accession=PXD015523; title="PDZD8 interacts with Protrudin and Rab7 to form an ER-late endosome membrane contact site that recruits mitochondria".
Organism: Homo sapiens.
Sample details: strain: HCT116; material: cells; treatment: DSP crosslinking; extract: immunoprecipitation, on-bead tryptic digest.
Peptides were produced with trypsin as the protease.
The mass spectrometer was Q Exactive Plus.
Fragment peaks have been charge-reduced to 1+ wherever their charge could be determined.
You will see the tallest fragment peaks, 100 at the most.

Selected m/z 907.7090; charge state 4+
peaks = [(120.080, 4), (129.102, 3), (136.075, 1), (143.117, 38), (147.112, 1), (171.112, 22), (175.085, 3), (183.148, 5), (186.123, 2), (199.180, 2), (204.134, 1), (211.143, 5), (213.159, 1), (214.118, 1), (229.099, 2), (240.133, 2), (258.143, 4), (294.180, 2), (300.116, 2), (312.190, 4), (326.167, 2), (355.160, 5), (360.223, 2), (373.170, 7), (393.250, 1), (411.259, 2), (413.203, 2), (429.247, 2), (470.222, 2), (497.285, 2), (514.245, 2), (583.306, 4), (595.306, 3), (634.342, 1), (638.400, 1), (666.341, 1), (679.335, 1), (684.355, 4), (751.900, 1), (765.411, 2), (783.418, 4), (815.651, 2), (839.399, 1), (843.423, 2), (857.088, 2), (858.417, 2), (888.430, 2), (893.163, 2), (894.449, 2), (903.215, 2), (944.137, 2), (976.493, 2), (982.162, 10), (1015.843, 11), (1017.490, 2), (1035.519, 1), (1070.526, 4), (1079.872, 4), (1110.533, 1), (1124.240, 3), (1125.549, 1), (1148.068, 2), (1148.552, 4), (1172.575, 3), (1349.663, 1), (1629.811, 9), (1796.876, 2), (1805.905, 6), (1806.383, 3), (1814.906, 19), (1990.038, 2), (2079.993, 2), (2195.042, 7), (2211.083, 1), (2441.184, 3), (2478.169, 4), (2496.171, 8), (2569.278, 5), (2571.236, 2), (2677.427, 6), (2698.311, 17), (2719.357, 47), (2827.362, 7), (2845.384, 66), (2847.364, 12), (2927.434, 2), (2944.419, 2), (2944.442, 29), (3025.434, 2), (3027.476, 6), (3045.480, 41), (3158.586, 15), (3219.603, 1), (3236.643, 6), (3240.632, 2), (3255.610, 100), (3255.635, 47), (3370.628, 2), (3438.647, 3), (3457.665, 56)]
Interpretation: GISDPLTVFEQTEAAAREEILANGGSLSHHHGVGK
Conf.: 99%
Other contenders: n/a
Calculated monoisotopic mass: 3626.8077 Da | Mass error: -0.2 ppm | Source protein: Alkyldihydroxyacetonephosphate synthase, peroxisomal (AGPS, O00116) | Order taken from the database: G1-I2, T12-L21, A22-N23, G24-L27, S28-H29, G32-V33
Assignments: 147.11 (y1) | 204.13 (y2) | 360.22 (y4) | 497.29 (y5) | 634.34 (y6) | 858.42 (y8) | 1172.58 (y12) | 679.34 (y14^2+) | 2441.18 (y24) | 2569.28 (y25) | 857.09 (y25^3+) | 2698.31 (y26) | 1349.66 (y26^2+) | 2845.38 (y27) | 2944.44 (y28) | 982.16 (y28^3+) | 3045.48 (y29) | 1015.84 (y29^3+) | 3158.59 (y30) | 3255.64 (y31) | 3370.63 (y32) | 1124.24 (y32^3+) | 843.42 (y32^4+) | 3457.67 (y33) | 171.11 (b2) | 258.14 (b3) | 373.17 (b4) | 470.22 (b5) | 583.31 (b6) | 684.36 (b7) | 783.42 (b8) | 129.10 (y1-H2O) | 186.12 (y2-H2O) | 2827.36 (y27-H2O) | 2927.43 (y28-NH3) | 3027.48 (y29-H2O) | 240.13 (b3-H2O) | 355.16 (b4-H2O) | 666.34 (b7-H2O) | 765.41 (b8-H2O) | 1070.53 (b20-H2O^2+) | 143.12 (a2) | 903.22 (precursor-H2O^4+) | 183.15 (int PL-CO) | 211.14 (int PL) | 214.12 (int AAA) | 294.18 (int PLT-H2O) | 300.12 (int SDP) | 312.19 (int PLT) | 326.17 (int DPL) | 411.26 (int PLTV) | 413.20 (int ISDP) | 120.08 (Imm-F)